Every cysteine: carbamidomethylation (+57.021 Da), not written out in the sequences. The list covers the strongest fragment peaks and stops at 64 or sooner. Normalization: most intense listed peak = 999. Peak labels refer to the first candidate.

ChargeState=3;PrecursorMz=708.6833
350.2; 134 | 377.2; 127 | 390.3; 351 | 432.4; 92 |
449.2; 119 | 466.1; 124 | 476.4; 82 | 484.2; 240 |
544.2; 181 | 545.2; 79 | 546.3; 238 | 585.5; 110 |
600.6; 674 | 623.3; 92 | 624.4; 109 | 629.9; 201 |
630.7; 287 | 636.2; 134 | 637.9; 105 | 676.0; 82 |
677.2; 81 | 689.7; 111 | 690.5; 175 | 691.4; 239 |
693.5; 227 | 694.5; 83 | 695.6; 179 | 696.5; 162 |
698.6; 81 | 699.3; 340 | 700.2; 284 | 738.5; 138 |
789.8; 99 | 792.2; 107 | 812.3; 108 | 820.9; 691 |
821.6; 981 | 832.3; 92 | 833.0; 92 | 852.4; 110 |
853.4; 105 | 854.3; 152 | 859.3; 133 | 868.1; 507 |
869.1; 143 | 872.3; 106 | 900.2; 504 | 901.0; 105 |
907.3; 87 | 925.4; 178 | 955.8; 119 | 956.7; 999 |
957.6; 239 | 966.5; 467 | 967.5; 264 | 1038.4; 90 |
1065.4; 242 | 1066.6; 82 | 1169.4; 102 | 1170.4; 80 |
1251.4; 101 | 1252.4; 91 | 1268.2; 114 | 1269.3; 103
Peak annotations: 390.3 -> y3 +NEK, 546.3 -> y5 +GV, 600.6 -> y10^2, 636.2 -> y11^2 +A, 820.9 -> y15^2, 900.2 -> y17^2 +SA, 956.7 -> y18^2 +I, 484.2 -> b5, 854.3 -> b9, 1169.4 -> b12 +APM[+15.9949], 585.5 -> b12^2, 789.8 -> b15^2 +YVM[+15.9949], 868.1 -> b17^2 +GV, 693.5 -> y12^2 or y6, 925.4 -> b10 or b18^2, 1170.4 -> b12+i
Likeliest peptide: VIISAPSADAPM[+15.9949]YVM[+15.9949]GVNEK (0.99)
Mods: oxidation on M12 and oxidation on M15
Chemical formula: C92H150N22O31S2
Matched intensity: 41%
Bonds covered: 8 of 19
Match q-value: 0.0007
Protein: Glyceraldehyde-3-phosphate dehydrogenase (LEL_03001, A0A168IPQ0)
Protein positions: 119-138
Precursor neutral mass: 2123.028 Da
Order not shown by the fragments: V1-I2, S4-A5, P6-D9, P11-M12, Y13-M15, G16-V17, N18-K20

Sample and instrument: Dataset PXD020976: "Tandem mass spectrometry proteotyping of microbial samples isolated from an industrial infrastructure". enzyme=trypsin. Instrument: LTQ Orbitrap. Low-resolution MS/MS; allow 0.5 m/z on fragment masses.